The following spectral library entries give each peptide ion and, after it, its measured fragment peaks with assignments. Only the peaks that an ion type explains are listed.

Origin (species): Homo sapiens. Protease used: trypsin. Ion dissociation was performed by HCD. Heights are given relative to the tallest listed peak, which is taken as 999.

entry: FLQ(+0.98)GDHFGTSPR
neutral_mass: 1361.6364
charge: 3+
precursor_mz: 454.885
ms2:
- [801.401, 56, "y7"]
- [664.341, 338, "y6"]
- [646.329, 17, "y6-H2O"]
- [608.293, 98, "y11^2"]
- [599.286, 29, "y11-H2O^2"]
- [551.749, 183, "y10^2"]
- [542.744, 158, "y10-H2O^2"]
- [517.273, 270, "y5"]
- [487.227, 274, "y9^2"]
- [478.223, 72, "y9-H2O^2"]
- [460.253, 35, "y4"]
- [458.717, 112, "y8^2"]
- [457.183, 34, "GDHF internal"]
- [450.207, 18, "y8-NH3^2"]
- [449.713, 35, "y8-H2O^2"]
- [439.159, 50, "Q(+0.98)GDH internal"]
- [401.203, 155, "y7^2"]
- [359.204, 39, "y3"]
- [310.115, 93, "GDH internal"]
- [272.174, 41, "y2"]
- [261.159, 45, "b2"]
- [255.145, 40, "y2-NH3"]
- [253.091, 22, "DH internal"]
- [233.165, 388, "a2"]
- [225.098, 30, "DH-CO internal"]
- [187.070, 26, "Q(+0.98)G internal"]
- [175.118, 33, "y1"]
- [120.081, 999, "immonium F"]
- [110.071, 77, "immonium H"]
Certainty: 0.99

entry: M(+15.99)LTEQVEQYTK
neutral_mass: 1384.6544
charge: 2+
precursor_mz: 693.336
ms2:
- [1238.636, 45, "y10"]
- [1125.543, 586, "y9"]
- [1108.527, 85, "y9-H2O+i"]
- [1107.532, 78, "y9-H2O"]
- [1024.497, 315, "y8"]
- [1007.478, 35, "y8-NH3"]
- [1006.487, 63, "y8-H2O"]
- [895.453, 195, "y7"]
- [878.419, 124, "y7-NH3"]
- [877.442, 53, "y7-H2O"]
- [767.392, 219, "y6"]
- [718.343, 33, "b6"]
- [700.331, 13, "b6-H2O"]
- [668.325, 293, "y5"]
- [650.316, 49, "y5-H2O"]
- [619.272, 39, "b5"]
- [555.277, 13, "b5-CH4SO"]
- [539.284, 158, "y4"]
- [522.262, 65, "y4-NH3"]
- [521.272, 40, "y4-H2O"]
- [491.216, 36, "b4"]
- [473.208, 32, "b4-H2O"]
- [458.223, 29, "TEQV internal"]
- [411.223, 187, "y3"]
- [362.174, 153, "b3"]
- [359.155, 66, "TEQ internal"]
- [357.178, 45, "EQV internal"]
- [344.164, 69, "b3-H2O"]
- [339.166, 30, "EQV-H2O internal"]
- [298.177, 43, "b3-CH4SO"]
- [261.127, 505, "b2"]
- [258.108, 54, "EQ internal"]
- [248.161, 157, "y2"]
- [240.098, 31, "EQ-H2O internal"]
- [233.132, 999, "a2"]
- [231.098, 44, "TE internal"]
- [230.150, 29, "y2-H2O"]
- [215.139, 24, "LT internal"]
- [213.087, 27, "TE-H2O internal"]
- [203.103, 23, "TE-CO internal"]
- [197.129, 178, "b2-CH4SO"]
- [147.113, 120, "y1"]
- [136.076, 64, "immonium Y"]
- [130.086, 53, "y1-NH3"]
- [129.102, 87, "y1-H2O"]
Certainty: 0.99

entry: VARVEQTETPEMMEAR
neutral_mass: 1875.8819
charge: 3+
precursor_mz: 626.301
ms2:
- [1014.519, 263, "b9"]
- [986.525, 145, "a9"]
- [964.422, 198, "y8"]
- [913.468, 383, "b8"]
- [863.373, 999, "y7"]
- [784.434, 156, "b7"]
- [766.315, 247, "y6"]
- [683.386, 286, "b6"]
- [637.279, 446, "y5"]
- [612.300, 157, "b11-NH3^2"]
- [555.326, 150, "b5"]
- [506.238, 188, "y4"]
- [482.714, 68, "y8^2"]
- [448.237, 142, "b8-H2O^2"]
- [432.190, 571, "y7^2"]
- [383.713, 56, "b7-H2O^2"]
- [375.200, 57, "y3"]
- [246.156, 186, "y2"]
- [175.119, 73, "y1"]
Certainty: 0.99